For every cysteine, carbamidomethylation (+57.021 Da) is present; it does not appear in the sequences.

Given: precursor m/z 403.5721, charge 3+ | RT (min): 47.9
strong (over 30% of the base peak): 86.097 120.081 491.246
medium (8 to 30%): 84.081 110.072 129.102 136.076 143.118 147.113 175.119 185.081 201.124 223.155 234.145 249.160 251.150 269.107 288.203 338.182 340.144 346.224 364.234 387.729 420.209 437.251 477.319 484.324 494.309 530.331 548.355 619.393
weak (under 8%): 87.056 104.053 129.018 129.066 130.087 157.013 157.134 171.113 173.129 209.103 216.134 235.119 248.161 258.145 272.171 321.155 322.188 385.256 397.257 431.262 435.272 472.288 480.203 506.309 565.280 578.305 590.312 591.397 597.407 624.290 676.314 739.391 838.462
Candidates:
1) HLILAAVAGESK	very strong, 99%
Modified residues: none | Molecular formula: C54H93N15O16 | Monoisotopic mass: 1207.6925 Da | Precursor mass error: +1.7 ppm | Explained intensity: 54% | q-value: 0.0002 | Protein match: 14-3-3 protein epsilon (LOC127364314, A0A8C4E4C8) | Position in protein: 107-118 | Species: Dicentrarchus labrax | Observed mass: 1207.694 Da | Order taken from the database: H1-L2, G9-E10
What each peak is:
m/z 147.113: y1
m/z 234.145: y2
m/z 420.209: y4
m/z 491.246: y5
m/z 590.312: y6
m/z 251.150: b2
m/z 364.234: b3
m/z 477.319: b4
m/z 548.355: b5
m/z 619.393: b6
m/z 129.102: y1-H2O
m/z 130.087: y1-NH3
m/z 216.134: y2-H2O
m/z 346.224: b3-H2O
m/z 223.155: a2
m/z 591.397: a6
m/z 129.066: int(AG)
m/z 143.118: int(AV-CO)
m/z 171.113: int(AV)
m/z 84.081: imm K-NH3
m/z 86.097: imm L/I
m/z 110.072: imm H

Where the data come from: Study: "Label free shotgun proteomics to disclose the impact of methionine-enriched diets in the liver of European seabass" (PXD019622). The sample comes from Dicentrarchus labrax. The sample: material: liver; time: 85 days of feeding. The digesting enzyme was trypsin. Recorded on Q Exactive.